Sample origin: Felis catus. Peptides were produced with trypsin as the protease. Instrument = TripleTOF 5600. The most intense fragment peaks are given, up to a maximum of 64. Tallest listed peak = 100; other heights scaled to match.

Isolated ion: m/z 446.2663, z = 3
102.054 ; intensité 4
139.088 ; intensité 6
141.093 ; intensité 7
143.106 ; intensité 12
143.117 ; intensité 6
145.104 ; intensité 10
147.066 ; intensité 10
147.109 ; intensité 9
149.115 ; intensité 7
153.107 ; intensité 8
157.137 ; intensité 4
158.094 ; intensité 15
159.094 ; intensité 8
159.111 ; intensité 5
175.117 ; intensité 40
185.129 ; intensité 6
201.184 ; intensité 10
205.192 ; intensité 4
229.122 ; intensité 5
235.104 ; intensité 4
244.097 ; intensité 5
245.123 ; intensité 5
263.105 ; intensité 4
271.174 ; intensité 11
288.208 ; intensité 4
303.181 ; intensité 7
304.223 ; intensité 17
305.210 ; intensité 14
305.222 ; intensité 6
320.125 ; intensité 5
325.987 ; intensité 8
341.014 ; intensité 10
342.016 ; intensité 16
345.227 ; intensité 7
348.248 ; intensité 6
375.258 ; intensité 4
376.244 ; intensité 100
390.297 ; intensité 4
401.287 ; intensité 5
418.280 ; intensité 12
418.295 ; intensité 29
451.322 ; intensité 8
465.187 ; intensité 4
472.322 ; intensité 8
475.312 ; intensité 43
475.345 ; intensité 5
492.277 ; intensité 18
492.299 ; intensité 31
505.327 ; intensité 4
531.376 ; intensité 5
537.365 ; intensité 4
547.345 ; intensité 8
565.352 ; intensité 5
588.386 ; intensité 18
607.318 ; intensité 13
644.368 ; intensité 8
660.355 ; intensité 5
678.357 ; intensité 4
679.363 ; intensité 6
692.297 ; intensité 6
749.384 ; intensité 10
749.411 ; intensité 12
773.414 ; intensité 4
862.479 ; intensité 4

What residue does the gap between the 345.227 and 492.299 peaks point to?
That is a gap of 147.072, so it matches phenylalanine (F) (residue mass 147.068).

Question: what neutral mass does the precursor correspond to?
It is 1335.777 Da, since (m/z − 1.00728) × 3 gives that value.

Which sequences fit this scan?
[iTRAQ8plex]-AVLAADFGLR
Reliability: 0.99

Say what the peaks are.
175.12 y1; 288.21 y2; 345.23 y3; 492.30 y4; 607.32 y5; 678.36 y6; 749.38 y7; 862.48 y8; 376.24 b1; 475.31 b2; 158.09 y1-NH3; 271.17 y2-NH3; 660.36 y6-H2O; 348.25 a1; 185.13 internal-LA; 263.11 internal-DF; 320.13 internal-DFG; 305.21 whole tag

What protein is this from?
VWFD domain-containing protein (FCGBP, A0ABI8AHQ9), residues 1824 to 1833.